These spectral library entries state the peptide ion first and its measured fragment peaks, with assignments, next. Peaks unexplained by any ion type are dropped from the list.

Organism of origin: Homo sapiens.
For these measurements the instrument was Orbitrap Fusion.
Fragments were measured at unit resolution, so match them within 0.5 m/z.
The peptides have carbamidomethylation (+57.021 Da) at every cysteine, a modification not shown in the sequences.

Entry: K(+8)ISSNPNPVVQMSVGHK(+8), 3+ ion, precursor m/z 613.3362
    169.09: 48 (b3^2+)
    292.13: 19 (y2)
    349.19: 31 (y3)
    375.30: 32 (b7^2+)
    424.28: 22 (b4)
    521.25: 32 (b5-NH3)
    535.28: 32 (y5)
    538.31: 47 (b5)
    666.31: 34 (y6)
    732.35: 21 (b7-NH3)
    749.35: 100 (b7)
    750.38: 40 (b7 13C)
    777.40: 22 (y7-NH3)
    794.43: 26 (y7)
    893.41: 73 (y8)
    894.42: 31 (y8 13C)
    1089.49: 37 (y10)
    1090.53: 23 (y10 13C)
Conf.: almost certain

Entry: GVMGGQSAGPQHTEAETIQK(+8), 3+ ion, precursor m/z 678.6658
    157.02: 30 (b2)
    265.17: 41 (y2-H2O)
    266.11: 61 (y2-NH3 or b6^2+)
    283.16: 45 (y2)
    374.12: 15 (a5)
    396.32: 17 (y3)
    497.31: 23 (y4)
    645.53: 23 (y11^2+)
    673.91: 49 (y12^2+)
    697.35: 17 (y6)
    709.53: 30 (y13^2+)
    743.99: 18 (y14-H2O^2+)
    752.99: 57 (y14^2+)
    845.58: 20 (y16^2+)
    865.11: 23 (y17-H2O^2+)
    874.16: 100 (y17^2+)
    927.46: 32 (y8)
    928.42: 16 (y8 13C)
    939.56: 26 (y18^2+)
    1064.49: 38 (y9)
    1065.49: 23 (y9 13C)
    1289.54: 16 (y11)
    1346.59: 15 (y12)
    1347.62: 16 (y12 13C)
Conf.: almost certain

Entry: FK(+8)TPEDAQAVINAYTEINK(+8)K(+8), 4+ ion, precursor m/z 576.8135
    284.17: 58 (b2)
    363.86: 24 (b6^2+)
    385.24: 40 (b3)
    405.33: 45 (y3)
    491.64: 24 (y8^2+)
    518.34: 36 (y4)
    539.29: 34 (b10-H2O^2+)
    548.65: 28 (b10^2+ or y9^2+)
    605.44: 48 (y10^2+)
    647.36: 30 (y5)
    726.32: 28 (b6)
    748.39: 87 (y6)
    749.41: 26 (y6 13C)
    911.47: 75 (y7)
    912.45: 34 (y7 13C)
    982.50: 58 (y8)
    983.46: 33 (y8 13C)
    1079.48: 28 (y19^2+ or y9-NH3)
    1096.51: 100 (y9)
    1097.51: 41 (y9 13C)
    1209.58: 40 (y10)
Conf.: almost certain